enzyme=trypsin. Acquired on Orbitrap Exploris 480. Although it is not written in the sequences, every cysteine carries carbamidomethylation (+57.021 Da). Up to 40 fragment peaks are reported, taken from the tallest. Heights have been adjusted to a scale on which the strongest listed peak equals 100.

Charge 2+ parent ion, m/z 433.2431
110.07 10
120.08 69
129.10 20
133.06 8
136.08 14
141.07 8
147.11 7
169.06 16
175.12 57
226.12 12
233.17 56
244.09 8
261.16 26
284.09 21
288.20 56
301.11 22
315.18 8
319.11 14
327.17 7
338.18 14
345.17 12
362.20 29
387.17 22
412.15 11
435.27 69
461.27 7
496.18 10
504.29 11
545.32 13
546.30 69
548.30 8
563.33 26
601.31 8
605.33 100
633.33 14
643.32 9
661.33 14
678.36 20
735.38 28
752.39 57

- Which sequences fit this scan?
  LFGSVTNK
Match confidence: very strong, 99%

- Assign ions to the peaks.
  {"y1": 147.11, "y3": 362.20, "y4": 461.27, "y5": 548.30, "y7": 752.39, "b2": 261.16, "b6": 605.33, "y1-H2O": 129.10, "y3-NH3": 345.17, "a2": 233.17, "immonium F": 120.08}

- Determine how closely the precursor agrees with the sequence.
  The error is +1.3 ppm relative to the theoretical m/z of 433.2425.

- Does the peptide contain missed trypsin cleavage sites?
  None.

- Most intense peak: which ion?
  m/z 605.33 is b6: the first 6 residues (LFGSVT), charge 1+.

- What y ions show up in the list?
  y1, y3, y4, y5 and y7.